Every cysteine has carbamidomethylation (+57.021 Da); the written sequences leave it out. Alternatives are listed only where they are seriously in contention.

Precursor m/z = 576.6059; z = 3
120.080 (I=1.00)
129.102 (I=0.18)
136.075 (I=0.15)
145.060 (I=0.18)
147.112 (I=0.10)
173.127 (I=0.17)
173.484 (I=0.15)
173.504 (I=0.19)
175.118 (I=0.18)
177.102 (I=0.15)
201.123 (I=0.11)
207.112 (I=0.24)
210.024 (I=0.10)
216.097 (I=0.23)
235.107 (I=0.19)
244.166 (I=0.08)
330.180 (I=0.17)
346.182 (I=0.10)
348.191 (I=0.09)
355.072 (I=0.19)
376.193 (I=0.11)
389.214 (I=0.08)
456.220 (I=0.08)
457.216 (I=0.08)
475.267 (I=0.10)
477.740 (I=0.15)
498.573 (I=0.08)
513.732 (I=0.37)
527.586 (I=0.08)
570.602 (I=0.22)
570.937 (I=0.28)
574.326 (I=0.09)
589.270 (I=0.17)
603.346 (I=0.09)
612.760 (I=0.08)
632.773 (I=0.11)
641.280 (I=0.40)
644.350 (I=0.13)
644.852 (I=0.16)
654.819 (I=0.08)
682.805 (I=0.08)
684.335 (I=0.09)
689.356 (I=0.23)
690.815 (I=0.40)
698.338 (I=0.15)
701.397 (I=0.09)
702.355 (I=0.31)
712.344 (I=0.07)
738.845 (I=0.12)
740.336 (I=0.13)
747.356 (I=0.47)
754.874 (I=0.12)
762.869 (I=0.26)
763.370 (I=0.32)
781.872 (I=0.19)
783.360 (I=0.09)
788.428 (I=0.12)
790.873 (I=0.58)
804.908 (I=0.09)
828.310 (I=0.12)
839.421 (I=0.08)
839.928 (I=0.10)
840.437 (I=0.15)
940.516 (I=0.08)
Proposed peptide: FSLVGIAGQDLNEGNR plus a calcium ion in place of two protons (+37.947 Da), site not determined
Probability: 0.90
Source protein: Plastin-2 (Lcp1, Q61233)
Residues: 473-488
Species: Mus musculus
Observed mass: 1726.796 Da
What each peak is: 175.12 = y1, 346.18 = y3, 589.27 = y5, 702.36 = y6, 612.76 = y11++, 641.28 = y12++, 690.82 = y13++, 747.36 = y14++, 498.57 = y14+++, 790.87 = y15++, 527.59 = y15+++, 235.11 = b2, 348.19 = b3, 457.22 = y4-H2O, 684.34 = y6-H2O, 632.77 = y12-NH3++, 738.85 = y14-NH3++, 781.87 = y15-H2O++, 330.18 = b3-H2O, 207.11 = a2, 570.60 = precursor-H2O+++, 570.94 = precursor-NH3+++, 173.13 = int. SL-CO, 201.12 = int. SL, 120.08 = immonium F

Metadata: The sample comes from Mus musculus. The peptides come from proteins digested with trypsin. Tandem mass spectra were obtained on Orbitrap Fusion Lumos by means of HCD fragmentation.